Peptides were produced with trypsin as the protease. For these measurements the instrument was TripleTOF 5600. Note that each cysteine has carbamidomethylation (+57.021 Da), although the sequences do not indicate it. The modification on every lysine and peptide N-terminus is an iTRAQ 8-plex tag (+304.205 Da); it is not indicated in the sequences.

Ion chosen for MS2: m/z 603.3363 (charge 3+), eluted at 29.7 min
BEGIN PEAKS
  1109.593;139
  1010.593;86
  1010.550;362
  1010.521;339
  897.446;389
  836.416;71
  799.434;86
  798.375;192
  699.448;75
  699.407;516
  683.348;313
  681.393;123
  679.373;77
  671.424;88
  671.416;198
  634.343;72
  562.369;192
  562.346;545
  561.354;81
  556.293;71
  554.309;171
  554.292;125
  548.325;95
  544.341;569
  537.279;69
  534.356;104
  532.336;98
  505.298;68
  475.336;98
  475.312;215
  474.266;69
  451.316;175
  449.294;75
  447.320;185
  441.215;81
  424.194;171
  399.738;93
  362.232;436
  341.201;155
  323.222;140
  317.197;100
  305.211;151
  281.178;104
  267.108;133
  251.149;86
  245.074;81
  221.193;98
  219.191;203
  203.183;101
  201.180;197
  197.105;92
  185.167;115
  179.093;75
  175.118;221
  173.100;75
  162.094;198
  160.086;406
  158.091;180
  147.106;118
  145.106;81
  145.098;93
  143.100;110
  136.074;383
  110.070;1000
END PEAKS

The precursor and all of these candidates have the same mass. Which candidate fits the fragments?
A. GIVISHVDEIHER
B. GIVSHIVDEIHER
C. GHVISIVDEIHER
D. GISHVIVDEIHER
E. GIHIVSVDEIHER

GISHVIVDEIHER, option D. Totals of matched b and y ions: 8 for A, 10 for B, 9 for C, 13 for D and 8 for E.

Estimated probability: 99%
Fragment ions: 110.07 [imm H], 158.09 [y1-NH3], 175.12 [y1], 245.07 [DE internal], 251.15 [IH internal], 267.11 [HE internal], 305.21 [cleaved tag], 341.20 [b4-H2O 2+], 362.23 [b1], 399.74 [b5 2+], 424.19 [y3-NH3], 441.22 [y3], 447.32 [a2], 475.31 [b2], 534.36 [a3], 537.28 [y4-NH3], 544.34 [b3-H2O], 554.31 [y4], 562.35 [b3], 671.42 [a4], 681.39 [b4-H2O], 683.35 [y5], 699.41 [b4], 798.38 [y6], 897.45 [y7], 1010.52 [y8], 1109.59 [y9]